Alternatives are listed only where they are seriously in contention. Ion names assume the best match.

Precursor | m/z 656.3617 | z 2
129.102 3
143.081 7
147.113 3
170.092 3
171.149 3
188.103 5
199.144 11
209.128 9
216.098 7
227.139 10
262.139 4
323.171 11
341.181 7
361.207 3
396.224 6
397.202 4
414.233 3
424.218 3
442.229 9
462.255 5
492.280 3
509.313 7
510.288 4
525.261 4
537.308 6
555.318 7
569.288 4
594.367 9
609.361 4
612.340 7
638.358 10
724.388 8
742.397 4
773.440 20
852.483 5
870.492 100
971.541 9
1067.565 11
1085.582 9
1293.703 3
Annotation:
971.541 y8
341.181 b4
323.171 b4-H2O
Matches:
#1 PTAAPMVREAIR (unlikely, 35%)
#2 SVMLLFASTVDK with an M+1 precursor (unlikely, 15%)
Observed mass: 1310.709 Da

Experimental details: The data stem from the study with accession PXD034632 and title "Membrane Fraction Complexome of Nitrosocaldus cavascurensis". Origin (species): Candidatus Nitrosocaldus cavascurensis. Conditions of this sample: material: cell membrane fraction; medium: freshwater medium with 1 mM ammonium chloride and 1 mM pyruvate; setting: bioreactor batch culture at 68 °C, pH 7.0; extract: n-dodecyl-beta-D-maltoside solubilized membrane proteins, blue-native PAGE gel bands. Enzyme: trypsin. Spectrometer: Q Exactive HF. Fragments with a clear isotope pattern were recalculated as singly charged ions.